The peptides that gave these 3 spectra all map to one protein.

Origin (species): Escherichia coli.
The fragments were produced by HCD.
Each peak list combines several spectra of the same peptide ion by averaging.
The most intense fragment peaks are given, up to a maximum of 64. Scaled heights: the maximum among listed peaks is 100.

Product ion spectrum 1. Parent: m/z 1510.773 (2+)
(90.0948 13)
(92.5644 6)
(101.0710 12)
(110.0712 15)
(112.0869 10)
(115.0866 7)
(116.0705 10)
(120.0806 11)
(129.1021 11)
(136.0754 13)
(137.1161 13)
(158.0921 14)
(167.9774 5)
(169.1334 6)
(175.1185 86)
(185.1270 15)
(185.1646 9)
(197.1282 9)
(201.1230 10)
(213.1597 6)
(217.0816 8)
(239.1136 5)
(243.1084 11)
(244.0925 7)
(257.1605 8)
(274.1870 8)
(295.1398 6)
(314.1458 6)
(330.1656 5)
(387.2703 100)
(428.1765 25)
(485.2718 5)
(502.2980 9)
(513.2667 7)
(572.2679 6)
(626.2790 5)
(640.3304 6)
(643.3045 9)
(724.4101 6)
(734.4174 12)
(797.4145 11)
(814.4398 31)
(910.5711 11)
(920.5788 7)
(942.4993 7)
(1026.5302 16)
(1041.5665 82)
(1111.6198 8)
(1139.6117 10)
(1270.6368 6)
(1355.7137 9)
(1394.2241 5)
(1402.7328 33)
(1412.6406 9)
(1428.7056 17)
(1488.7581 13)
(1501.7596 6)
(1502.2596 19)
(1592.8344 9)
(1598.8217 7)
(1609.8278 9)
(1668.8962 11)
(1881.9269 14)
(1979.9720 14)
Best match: TDINQALNRLPQVEGTGGDVQPSQDLVR (99%)
Matched peaks:
175.12: y1
274.19: y2
387.27: y3
502.30: y4
814.44: y7
942.50: y8
1041.57: y9
1270.64: y12
1428.71: y14
1881.93: y18
1402.73: y26++
217.08: b2
330.17: b3
572.27: b5
643.30: b6
1026.53: b9
1139.61: b10
1592.83: b14
1979.97: b19
158.09: y1-NH3
257.16: y2-NH3
485.27: y4-NH3
797.41: y7-NH3
1394.22: y26-NH3++
626.28: b6-NH3
1111.62: a10
1501.76: p-H2O++
1502.26: p-NH3++
185.13: internal AL
185.16: internal LV-CO
213.16: internal LV
243.11: internal NQ
244.09: internal QD
314.15: internal NQA
428.18: internal PSQD
640.33: internal PSQDLV
101.07: imm Q
112.09: imm R-NH3

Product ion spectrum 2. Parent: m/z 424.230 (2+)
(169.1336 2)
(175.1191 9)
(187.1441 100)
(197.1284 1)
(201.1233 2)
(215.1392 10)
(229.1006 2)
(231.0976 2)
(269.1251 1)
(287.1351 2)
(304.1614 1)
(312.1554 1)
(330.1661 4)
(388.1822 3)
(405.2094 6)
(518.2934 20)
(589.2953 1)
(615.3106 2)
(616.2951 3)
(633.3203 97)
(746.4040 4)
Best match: TIDLTER (99%)
Matched peaks:
175.12: y1
304.16: y2
405.21: y3
518.29: y4
633.32: y5
746.40: y6
215.14: b2
330.17: b3
287.14: y2-NH3
388.18: y3-NH3
615.31: y5-H2O
616.30: y5-NH3
197.13: b2-H2O
312.16: b3-H2O
187.14: a2
231.10: internal TE

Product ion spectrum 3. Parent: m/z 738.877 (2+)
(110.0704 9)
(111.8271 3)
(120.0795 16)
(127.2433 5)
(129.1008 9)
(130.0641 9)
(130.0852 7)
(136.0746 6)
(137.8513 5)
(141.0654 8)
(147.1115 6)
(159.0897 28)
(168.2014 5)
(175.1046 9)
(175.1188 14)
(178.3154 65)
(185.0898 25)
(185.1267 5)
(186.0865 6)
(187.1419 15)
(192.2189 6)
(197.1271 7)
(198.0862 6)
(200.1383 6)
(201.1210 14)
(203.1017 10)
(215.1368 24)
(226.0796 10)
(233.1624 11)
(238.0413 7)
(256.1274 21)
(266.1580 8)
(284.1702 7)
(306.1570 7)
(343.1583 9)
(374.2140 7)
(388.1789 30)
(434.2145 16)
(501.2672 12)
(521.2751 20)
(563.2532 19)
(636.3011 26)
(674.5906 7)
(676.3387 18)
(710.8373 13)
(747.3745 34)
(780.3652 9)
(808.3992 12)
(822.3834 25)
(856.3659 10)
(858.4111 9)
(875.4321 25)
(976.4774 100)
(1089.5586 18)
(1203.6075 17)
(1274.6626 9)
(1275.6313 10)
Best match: TTANITQAIEQMR (99%)
Matched peaks:
175.12: y1
306.16: y2
434.21: y3
563.25: y4
676.34: y5
747.37: y6
875.43: y7
976.48: y8
1089.56: y9
1203.61: y10
203.10: b2
388.18: b4
501.27: b5
858.41: y7-NH3
185.09: b2-H2O
256.13: b3-H2O
175.10: a2
185.13: internal AI
186.09: internal AN
187.14: internal IT-CO
197.13: internal IT-H2O
215.14: internal IT

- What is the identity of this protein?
  Chaperone protein ClpB (clpB, P63284).

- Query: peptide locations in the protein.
  TDINQALNRLPQVEGTGGDVQPSQDLVR (62-89), TTANITQAIEQMR (132-144), TIDLTER (165-171).

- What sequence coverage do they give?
  6% of the protein: 48 of 857 residues.